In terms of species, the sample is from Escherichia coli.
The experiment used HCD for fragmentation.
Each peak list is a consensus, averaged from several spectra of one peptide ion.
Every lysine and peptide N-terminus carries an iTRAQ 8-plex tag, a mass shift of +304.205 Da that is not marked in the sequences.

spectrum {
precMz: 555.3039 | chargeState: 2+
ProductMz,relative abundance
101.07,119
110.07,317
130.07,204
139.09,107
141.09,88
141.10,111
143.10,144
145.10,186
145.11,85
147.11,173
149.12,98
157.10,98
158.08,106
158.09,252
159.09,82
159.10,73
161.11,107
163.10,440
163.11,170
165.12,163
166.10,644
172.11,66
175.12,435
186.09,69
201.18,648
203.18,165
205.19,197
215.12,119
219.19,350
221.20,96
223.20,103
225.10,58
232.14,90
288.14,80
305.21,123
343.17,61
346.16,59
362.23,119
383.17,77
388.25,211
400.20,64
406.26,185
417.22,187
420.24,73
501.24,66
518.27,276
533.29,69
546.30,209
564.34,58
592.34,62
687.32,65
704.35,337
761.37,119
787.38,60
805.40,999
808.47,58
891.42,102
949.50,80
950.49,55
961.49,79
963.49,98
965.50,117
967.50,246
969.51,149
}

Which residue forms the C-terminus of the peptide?
Arginine, written R.

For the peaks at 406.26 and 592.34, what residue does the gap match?
Gap: 186.08 | Match: tryptophan (W) | Residue mass: 186.08

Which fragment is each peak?
y1 +R = 175.12; y2 +G = 232.14; y4 +GQ = 417.22; y5 +T = 518.27; y6 +W = 704.35; b1 +T = 406.26; b2 +W = 592.34; y1-17 = 158.09; y2-17 = 215.12; y3-17 = 343.17; y4-17 = 400.20; y5-17 = 501.24; y6-17 = 687.32; a2 = 564.34; p-18^2 = 546.30; immonium Q = 101.07; immonium W = 159.09; tag ion = 305.21

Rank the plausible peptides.
TWTGQGR
Probability: 99%

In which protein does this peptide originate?
DNA-binding protein H-NS (hns, P0ACF8), residues 108 to 114 (shared; other genes: 1).